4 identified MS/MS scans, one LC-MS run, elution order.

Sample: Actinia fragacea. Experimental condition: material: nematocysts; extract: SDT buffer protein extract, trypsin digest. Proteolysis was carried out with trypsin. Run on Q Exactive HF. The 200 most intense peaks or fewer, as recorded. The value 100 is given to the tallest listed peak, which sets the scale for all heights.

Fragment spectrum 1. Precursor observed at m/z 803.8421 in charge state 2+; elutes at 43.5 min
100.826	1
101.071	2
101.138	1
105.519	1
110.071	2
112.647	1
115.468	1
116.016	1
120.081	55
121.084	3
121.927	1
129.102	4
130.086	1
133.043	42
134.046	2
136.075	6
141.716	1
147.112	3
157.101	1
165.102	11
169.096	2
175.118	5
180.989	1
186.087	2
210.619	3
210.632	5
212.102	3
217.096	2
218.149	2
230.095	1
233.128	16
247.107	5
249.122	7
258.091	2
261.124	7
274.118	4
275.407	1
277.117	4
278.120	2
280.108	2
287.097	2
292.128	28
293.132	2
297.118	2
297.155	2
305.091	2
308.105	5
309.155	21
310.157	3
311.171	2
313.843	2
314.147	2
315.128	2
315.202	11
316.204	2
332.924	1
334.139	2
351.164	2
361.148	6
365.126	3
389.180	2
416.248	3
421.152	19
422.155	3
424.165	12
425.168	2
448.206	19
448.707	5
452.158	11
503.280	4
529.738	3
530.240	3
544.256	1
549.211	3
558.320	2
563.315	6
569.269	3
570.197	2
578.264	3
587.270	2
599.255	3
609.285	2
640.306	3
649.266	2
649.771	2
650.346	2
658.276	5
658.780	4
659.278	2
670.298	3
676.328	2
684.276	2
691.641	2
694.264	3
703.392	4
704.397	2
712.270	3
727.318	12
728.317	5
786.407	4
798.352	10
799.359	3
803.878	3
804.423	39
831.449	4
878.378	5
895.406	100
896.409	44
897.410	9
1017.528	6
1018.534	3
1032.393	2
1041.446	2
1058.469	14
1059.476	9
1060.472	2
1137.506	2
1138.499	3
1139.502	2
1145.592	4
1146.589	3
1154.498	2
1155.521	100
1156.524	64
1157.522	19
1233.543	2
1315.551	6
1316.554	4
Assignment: SGFC[+57.0215]PYPAGATC[+57.0215]YR (99%)
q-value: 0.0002
Order not shown by the fragments: S1-F3, T11-Y13
Peak assignments:
ion	m/z
imm(F)	120.081
imm(F) M+1	121.084
imm(C(cam))	133.043
imm(C(cam)) M+1	134.046
imm(Y)	136.075
internal PA	169.096
y1	175.118
internal C[+57.0215]P-CO	230.095
internal PY-CO	233.128
internal C[+57.0215]P	258.091
internal PY	261.124
b3-H2O	274.118
internal FC[+57.0215]-CO	280.108
b3	292.128
b3 M+1	293.132
internal PAGA	297.155
internal FC[+57.0215]	308.105
internal GFC[+57.0215]	365.126
internal YPAG	389.180
internal C[+57.0215]PY	421.152
internal C[+57.0215]PY M+1	422.155
a4	424.165
a4 M+1	425.168
y8^2+	448.206
y8^2+ M+1	448.707
b4	452.158
y9^2+	529.738
y9^2+ M+1	530.240
b5	549.211
y10^2+	578.264
y4	599.255
y11-NH3^2+	649.771
y11^2+	658.276
y11^2+ M+1	658.780
y11^2+ M+2	659.278
y5	670.298
a6	684.276
b6-H2O	694.264
b6	712.270
y6	727.318
y6 M+1	728.317
y7	798.352
y7 M+1	799.359
y8-NH3	878.378
y8	895.406
y8 M+1	896.409
y8 M+2	897.410
y9-NH3	1041.446
y9	1058.469
y9 M+1	1059.476
y9 M+2	1060.472
y10-H2O	1137.506
y10-NH3	1138.499
y10-NH3 M+1	1139.502
y10	1155.521
y10 M+1	1156.524
y10 M+2	1157.522
y11	1315.551
y11 M+1	1316.554

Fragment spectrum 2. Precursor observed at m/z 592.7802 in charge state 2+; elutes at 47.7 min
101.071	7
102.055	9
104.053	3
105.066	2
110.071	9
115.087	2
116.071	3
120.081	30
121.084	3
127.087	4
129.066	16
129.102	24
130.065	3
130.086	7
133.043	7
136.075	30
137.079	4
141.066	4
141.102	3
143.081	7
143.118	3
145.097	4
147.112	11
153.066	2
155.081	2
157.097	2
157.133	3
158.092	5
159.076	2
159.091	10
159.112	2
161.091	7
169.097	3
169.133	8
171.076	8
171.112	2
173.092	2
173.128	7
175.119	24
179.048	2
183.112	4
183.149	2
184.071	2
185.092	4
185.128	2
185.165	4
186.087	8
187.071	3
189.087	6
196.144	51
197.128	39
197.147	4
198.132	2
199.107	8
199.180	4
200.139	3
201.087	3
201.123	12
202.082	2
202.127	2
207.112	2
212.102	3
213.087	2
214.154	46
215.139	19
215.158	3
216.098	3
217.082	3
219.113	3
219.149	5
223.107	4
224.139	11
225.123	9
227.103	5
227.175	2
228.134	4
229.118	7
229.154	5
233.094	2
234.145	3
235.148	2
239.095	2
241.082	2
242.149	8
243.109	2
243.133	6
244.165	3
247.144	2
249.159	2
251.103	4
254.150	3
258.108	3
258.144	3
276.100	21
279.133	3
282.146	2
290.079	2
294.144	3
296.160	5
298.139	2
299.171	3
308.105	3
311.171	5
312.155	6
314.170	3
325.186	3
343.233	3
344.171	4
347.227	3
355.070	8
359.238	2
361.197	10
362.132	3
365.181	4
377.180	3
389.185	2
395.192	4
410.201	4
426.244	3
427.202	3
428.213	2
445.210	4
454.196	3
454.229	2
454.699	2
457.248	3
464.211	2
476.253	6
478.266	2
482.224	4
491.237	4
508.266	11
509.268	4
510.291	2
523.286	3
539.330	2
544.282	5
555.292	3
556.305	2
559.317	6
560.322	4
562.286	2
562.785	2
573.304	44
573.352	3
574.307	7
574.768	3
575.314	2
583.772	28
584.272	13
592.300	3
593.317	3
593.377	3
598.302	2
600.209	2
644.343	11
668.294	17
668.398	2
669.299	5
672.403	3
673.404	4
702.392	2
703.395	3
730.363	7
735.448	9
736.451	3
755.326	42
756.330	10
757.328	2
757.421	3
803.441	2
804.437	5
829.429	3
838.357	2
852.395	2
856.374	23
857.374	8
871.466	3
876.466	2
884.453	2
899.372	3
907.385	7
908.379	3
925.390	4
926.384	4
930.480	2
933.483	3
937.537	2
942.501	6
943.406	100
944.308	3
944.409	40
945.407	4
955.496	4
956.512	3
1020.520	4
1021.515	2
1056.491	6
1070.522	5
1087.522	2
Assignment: QISTSC[+57.0215]FWR (99%)
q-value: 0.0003
Order not shown by the fragments: none
Peak assignments:
ion	m/z
a1	101.071
imm(F)	120.081
imm(F) M+1	121.084
imm(C(cam))	133.043
y1-NH3	158.092
imm(W)	159.091
internal ST-CO	161.091
internal ST-H2O	171.076
internal IS-CO	173.128
y1	175.119
internal IS-H2O	183.112
internal ST	189.087
internal IS	201.123
internal IS M+1	202.127
a2	214.154
a2 M+1	215.158
b2-H2O	224.139
b2-NH3	225.123
b2	242.149
internal C[+57.0215]F	308.105
b3-H2O	311.171
b3-NH3	312.155
y2-NH3	344.171
y2	361.197
y3-NH3	491.237
y3	508.266
y3 M+1	509.268
p-H2O^2+	583.772
p-H2O^2+ M+1	584.272
y4	668.294
y4 M+1	669.299
y5	755.326
y5 M+1	756.330
y5 M+2	757.328
y6-H2O	838.357
y6	856.374
y6 M+1	857.374
y7-H2O	925.390
y7	943.406
y7 M+1	944.409
y7 M+2	945.407
y8	1056.491

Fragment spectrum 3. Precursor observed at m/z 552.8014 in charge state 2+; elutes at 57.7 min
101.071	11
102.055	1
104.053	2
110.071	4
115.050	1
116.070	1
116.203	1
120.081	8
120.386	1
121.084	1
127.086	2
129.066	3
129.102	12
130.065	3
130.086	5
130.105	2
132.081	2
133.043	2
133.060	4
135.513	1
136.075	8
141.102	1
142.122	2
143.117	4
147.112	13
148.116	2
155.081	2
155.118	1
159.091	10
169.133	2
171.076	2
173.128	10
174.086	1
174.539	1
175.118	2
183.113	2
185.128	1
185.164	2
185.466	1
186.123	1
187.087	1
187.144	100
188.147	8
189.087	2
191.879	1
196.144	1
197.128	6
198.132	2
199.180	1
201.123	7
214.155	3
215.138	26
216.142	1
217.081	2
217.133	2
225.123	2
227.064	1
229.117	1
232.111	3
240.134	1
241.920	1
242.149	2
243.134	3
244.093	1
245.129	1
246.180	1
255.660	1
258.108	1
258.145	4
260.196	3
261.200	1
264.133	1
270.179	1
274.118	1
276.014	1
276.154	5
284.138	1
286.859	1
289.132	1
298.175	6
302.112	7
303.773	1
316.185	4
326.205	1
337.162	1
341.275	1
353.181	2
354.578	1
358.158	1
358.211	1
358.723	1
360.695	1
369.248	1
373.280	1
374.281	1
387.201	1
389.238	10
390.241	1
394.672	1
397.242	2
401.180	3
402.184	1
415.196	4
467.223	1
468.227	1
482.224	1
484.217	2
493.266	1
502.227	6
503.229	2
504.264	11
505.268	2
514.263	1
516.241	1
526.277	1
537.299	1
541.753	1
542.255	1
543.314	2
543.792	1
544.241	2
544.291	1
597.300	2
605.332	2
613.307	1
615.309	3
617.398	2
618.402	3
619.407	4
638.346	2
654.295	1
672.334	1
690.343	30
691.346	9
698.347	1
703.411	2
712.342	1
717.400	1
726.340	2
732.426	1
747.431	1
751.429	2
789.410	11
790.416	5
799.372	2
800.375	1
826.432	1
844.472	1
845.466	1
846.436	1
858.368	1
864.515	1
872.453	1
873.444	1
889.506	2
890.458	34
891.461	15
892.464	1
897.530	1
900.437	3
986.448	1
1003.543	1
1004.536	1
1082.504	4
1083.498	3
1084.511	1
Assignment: TLTVWDLEK (99%)
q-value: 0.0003
Order not shown by the fragments: none
Peak assignments:
ion	m/z
imm(E)	102.055
y1-H2O	129.102
y1-NH3	130.086
y1-H2O M+1	130.105
y1	147.112
y1 M+1	148.116
imm(W)	159.091
internal TV-CO	173.128
internal TV-H2O	183.113
a2	187.144
a2 M+1	188.147
b2-H2O	197.128
b2-H2O M+1	198.132
internal TV	201.123
b2	215.138
b2 M+1	216.142
internal LE-H2O	225.123
internal DL	229.117
internal LE	243.134
y2-H2O	258.145
internal WD-CO	274.118
y2	276.154
b3-H2O	298.175
internal WD	302.112
b3	316.185
y5-NH3^2+	337.162
internal DLE	358.158
internal TVW	387.201
y3	389.238
y3 M+1	390.241
b4-H2O	397.242
internal VWD	401.180
internal VWD M+1	402.184
internal WDL	415.196
y8-H2O^2+	493.266
internal TVWD	502.227
internal TVWD M+1	503.229
y4	504.264
y4 M+1	505.268
internal VWDL	514.263
p-H2O^2+	543.792
internal WDLE	544.241
p-H2O^2+ M+1	544.291
y5-H2O	672.334
y5	690.343
y5 M+1	691.346
b6-H2O	698.347
y6	789.410
y6 M+1	790.416
y7-H2O	872.453
y7	890.458
y7 M+1	891.461
y7 M+2	892.464
y8	1003.543

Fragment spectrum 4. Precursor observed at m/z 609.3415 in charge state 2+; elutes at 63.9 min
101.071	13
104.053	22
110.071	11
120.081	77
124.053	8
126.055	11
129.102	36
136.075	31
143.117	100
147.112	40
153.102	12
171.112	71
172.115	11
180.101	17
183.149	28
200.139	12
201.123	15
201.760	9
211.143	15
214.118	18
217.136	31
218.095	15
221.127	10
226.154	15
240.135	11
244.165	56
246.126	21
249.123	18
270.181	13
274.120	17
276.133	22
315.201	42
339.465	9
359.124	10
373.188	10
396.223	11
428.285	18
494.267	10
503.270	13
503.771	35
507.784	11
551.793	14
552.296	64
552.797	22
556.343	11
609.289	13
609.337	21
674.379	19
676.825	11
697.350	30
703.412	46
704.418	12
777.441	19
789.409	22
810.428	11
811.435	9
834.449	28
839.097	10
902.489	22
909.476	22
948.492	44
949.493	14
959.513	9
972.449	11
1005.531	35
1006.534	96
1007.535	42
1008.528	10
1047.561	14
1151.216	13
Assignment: GIVNMFQIAPK (99%)
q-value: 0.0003
Order not shown by the fragments: G1-I2
Peak assignments:
ion	m/z
imm(Q)	101.071
imm(M)	104.053
imm(F)	120.081
y1-H2O	129.102
a2	143.117
y1	147.112
b2-H2O	153.102
b2	171.112
b2 M+1	172.115
y2-H2O	226.154
y2	244.165
b3	270.181
y3	315.201
y4	428.285
y5	556.343
p^2+	609.337
y6	703.412
y6 M+1	704.418
y7	834.449
y8	948.492
y8 M+1	949.493
y9	1047.561